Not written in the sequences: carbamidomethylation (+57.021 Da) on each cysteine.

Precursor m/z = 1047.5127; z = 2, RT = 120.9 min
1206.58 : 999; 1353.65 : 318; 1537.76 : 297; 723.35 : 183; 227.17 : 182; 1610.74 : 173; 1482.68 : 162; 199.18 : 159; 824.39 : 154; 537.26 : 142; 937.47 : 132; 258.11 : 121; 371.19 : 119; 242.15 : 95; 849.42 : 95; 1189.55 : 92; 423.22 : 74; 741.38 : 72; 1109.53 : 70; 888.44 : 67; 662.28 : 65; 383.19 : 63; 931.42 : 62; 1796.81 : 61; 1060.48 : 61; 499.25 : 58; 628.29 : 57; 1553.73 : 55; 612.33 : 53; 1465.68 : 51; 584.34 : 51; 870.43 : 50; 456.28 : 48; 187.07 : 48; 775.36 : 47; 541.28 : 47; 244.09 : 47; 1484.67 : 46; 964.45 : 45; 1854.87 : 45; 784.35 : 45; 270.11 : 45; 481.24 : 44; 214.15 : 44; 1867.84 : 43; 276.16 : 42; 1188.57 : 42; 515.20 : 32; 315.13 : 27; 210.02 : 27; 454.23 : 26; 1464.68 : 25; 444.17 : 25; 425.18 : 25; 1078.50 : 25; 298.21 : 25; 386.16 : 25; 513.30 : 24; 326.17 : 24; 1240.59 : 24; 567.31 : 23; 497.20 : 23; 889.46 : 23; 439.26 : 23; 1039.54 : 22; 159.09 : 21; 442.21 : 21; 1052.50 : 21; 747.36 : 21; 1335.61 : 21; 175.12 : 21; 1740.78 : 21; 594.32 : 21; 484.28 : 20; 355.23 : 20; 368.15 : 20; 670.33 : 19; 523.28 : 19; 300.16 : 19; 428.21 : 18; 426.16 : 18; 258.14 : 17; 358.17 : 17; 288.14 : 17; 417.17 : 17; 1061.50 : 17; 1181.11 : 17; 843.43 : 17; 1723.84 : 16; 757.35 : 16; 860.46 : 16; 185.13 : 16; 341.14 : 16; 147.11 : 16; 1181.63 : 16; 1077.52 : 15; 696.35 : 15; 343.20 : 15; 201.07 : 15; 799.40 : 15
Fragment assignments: 147.11 = y1 +K; 276.16 = y2 +E; 423.22 = y3 +F; 537.26 = y4 +N; 723.35 = y5 +W; 824.39 = y6 +T; 937.47 = y7 +I; 1052.50 = y8 +D; 1109.53 = y9 +G; 1206.58 = y10 +P; 1353.65 = y11 +F; 1482.68 = y12 +E; 1553.73 = y13 +A; 1610.74 = y14 +G; 1796.81 = y16 +GE; 1867.84 = y17 +A; 227.17 = b2 +LL; 298.21 = b3 +A; 355.23 = b4 +G; 484.28 = b5 +E; 612.33 = b7 +GA; 741.38 = b8 +E; 888.44 = b9 +F; 258.14 = y2-H2O; 1188.57 = y10-H2O; 1189.55 = y10-NH3; 1464.68 = y12-H2O; 1465.68 = y12-NH3; 594.32 = b7-H2O; 870.43 = b9-H2O; 199.18 = a2; 456.28 = a5; 584.34 = a7; 185.13 = internal-LA; 187.07 = internal-GE; 242.15 = internal-LAG; 244.09 = internal-GEG; 258.11 = internal-AGE; 270.11 = internal-PGD; 288.14 = internal-TW; 315.13 = internal-AGEG; 371.19 = internal-LAGE; 383.19 = internal-PGDI; 417.17 = internal-FPGD; 159.09 = imm. W
Top candidate: LLAGEGAEFPGDITWNFEK (secure)
Mods: none
Share of listed intensity explained: 70%
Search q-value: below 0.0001
Measured neutral mass: 2093.011 Da

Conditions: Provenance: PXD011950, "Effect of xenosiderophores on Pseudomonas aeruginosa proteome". The sample originates from Pseudomonas aeruginosa PAO1. Sample details: strain: PAO1; material: cell lysate; medium: iron-starvation medium. enzyme=trypsin. The mass spectrometer used for acquisition was Q Exactive.